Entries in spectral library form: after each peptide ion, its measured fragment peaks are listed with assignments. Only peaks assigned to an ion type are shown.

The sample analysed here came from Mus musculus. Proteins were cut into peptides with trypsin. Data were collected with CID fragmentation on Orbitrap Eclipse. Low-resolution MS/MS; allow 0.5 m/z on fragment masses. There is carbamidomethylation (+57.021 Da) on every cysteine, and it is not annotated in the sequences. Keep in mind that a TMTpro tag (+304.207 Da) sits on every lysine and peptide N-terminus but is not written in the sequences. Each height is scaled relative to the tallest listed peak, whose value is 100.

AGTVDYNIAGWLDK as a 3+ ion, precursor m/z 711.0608
BEGIN PEAKS
    peak_mz = 451.36 | intensity = 20.67 | label = y1
    peak_mz = 497.39 | intensity = 5.41 | label = y6++
    peak_mz = 513.55 | intensity = 12.73 | label = b7++
    peak_mz = 566.43 | intensity = 76.81 | label = y2
    peak_mz = 567.62 | intensity = 17.98 | label = y2 isotope
    peak_mz = 570.18 | intensity = 46.22 | label = b8++
    peak_mz = 605.71 | intensity = 43.68 | label = b9++
    peak_mz = 633.89 | intensity = 15.52 | label = b10++
    peak_mz = 679.61 | intensity = 38.06 | label = y3
    peak_mz = 680.59 | intensity = 18.05 | label = y3 isotope
    peak_mz = 683.45 | intensity = 23.46 | label = y9-H2O++
    peak_mz = 726.89 | intensity = 30.44 | label = b11++
    peak_mz = 748.60 | intensity = 4.54 | label = b5
    peak_mz = 783.84 | intensity = 100.00 | label = b12++
    peak_mz = 865.57 | intensity = 5.20 | label = y4
    peak_mz = 911.67 | intensity = 4.13 | label = b6
    peak_mz = 922.61 | intensity = 18.48 | label = y5
    peak_mz = 923.60 | intensity = 11.65 | label = y5 isotope
    peak_mz = 993.65 | intensity = 8.52 | label = y6
    peak_mz = 994.67 | intensity = 5.03 | label = y6 isotope
    peak_mz = 1025.61 | intensity = 8.24 | label = b7
    peak_mz = 1026.63 | intensity = 4.43 | label = b7 isotope
    peak_mz = 1138.67 | intensity = 11.48 | label = b8
    peak_mz = 1139.72 | intensity = 6.00 | label = b8 isotope
    peak_mz = 1209.66 | intensity = 6.45 | label = b9
    peak_mz = 1266.74 | intensity = 15.26 | label = b10
    peak_mz = 1267.70 | intensity = 12.27 | label = b10 isotope
END PEAKS
How sure: 99%